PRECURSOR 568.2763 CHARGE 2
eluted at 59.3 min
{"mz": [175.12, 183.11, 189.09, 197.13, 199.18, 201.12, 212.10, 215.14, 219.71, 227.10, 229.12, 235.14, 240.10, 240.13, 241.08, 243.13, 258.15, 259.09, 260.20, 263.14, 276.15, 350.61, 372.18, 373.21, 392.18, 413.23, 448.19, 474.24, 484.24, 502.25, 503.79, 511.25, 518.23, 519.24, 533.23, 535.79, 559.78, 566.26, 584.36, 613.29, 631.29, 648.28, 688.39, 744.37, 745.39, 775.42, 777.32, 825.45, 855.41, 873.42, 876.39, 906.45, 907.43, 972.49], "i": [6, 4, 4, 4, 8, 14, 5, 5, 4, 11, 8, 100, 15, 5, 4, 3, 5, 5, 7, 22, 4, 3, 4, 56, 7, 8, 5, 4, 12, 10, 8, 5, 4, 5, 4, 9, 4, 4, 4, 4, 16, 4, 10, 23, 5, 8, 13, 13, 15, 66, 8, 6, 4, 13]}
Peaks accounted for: 276.15 y_2 +EK; 373.21 y_3 +P; 502.25 y_4 +E; 631.29 y_5 +E; 744.37 y_6 +I; 873.42 y_7 +E; 972.49 y_8 +V; 263.14 b_2 +YV; 392.18 b_3 +E; 258.15 y_2-H2O; 484.24 y_4-H2O; 613.29 y_5-H2O; 855.41 y_7-H2O; 235.14 a_2; 559.78 precursor-NH3²⁺; 201.12 int. VE-CO; 215.14 int. EI-CO; 227.10 int. EP; 229.12 int. VE; 241.08 int. EE-H2O; 243.13 int. EI; 259.09 int. EE; 372.18 int. EIE
Possible sequences:
#1 YVEIEEPEK 0.90
Mods: none | Precursor mass error: -5.7 ppm | Backbone bonds with an ion: 7 of 8 | Order not shown by the fragments: E8-K9

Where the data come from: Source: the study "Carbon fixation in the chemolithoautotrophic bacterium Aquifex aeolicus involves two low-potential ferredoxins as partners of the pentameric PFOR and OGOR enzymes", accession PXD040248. Taxon: Aquifex aeolicus. Sample conditions: strain: VF5; material: cells; medium: SME mineral medium with thiosulfate under H2/CO2; time: late exponential phase; extract: total protein extract (5% SDS), S-Trap digestion. Protease: trypsin. Data were collected with HCD fragmentation on Q Exactive.